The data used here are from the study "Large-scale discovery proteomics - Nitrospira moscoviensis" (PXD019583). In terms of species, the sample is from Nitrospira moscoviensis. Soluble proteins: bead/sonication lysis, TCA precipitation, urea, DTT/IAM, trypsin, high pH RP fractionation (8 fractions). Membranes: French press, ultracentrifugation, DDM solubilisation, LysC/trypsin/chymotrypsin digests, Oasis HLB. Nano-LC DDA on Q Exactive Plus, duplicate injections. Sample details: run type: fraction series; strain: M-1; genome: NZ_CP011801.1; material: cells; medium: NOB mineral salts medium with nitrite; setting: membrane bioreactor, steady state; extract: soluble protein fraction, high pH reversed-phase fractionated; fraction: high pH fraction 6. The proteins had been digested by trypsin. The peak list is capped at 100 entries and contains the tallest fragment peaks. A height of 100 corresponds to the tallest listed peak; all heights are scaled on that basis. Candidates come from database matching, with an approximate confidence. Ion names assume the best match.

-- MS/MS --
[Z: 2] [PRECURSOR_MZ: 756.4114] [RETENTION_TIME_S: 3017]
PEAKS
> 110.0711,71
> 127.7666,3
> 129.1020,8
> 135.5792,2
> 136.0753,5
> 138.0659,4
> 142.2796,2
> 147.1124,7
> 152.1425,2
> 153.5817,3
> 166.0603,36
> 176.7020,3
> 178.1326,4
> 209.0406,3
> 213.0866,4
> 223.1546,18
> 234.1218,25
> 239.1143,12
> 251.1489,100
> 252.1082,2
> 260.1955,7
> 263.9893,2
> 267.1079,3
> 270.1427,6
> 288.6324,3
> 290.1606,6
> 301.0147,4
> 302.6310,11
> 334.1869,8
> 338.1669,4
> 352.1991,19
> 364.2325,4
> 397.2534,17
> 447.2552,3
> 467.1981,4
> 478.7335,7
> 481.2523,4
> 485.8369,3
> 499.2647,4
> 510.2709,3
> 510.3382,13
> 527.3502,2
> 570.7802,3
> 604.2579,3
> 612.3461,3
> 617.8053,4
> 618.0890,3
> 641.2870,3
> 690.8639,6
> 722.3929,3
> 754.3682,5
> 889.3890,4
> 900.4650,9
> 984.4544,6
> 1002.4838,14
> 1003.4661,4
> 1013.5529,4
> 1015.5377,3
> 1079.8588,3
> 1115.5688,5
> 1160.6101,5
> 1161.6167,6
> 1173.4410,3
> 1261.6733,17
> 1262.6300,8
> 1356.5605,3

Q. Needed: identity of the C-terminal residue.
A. K = lysine.

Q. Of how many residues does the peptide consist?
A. Peptide length = 13 residues.

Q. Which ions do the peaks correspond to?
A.
147.11,y1+ +K
260.20,y2+ +L
397.25,y3+ +H
510.34,y4+ +I
900.47,y8+
1013.55,y9+ +L
1261.67,y11+ +TF
251.15,b2+ +IH
352.20,b3+ +T
499.26,b4+ +F
612.35,b5+ +L
1002.48,b9+
1115.57,b10+ +I
129.10,y1-H2O+
690.86,y12-H2O++
334.19,b3-H2O+
481.25,b4-H2O+
617.81,b11-H2O++
223.15,a2+
239.11,internal-HT
364.23,internal-IHL
110.07,Imm-H

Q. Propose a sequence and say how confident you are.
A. IHTFLSTSDIHLK [high, 99%]

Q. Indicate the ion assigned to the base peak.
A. m/z 251.1489 is assigned as b2+, that is, the first 2 residues (IH), charge 1+.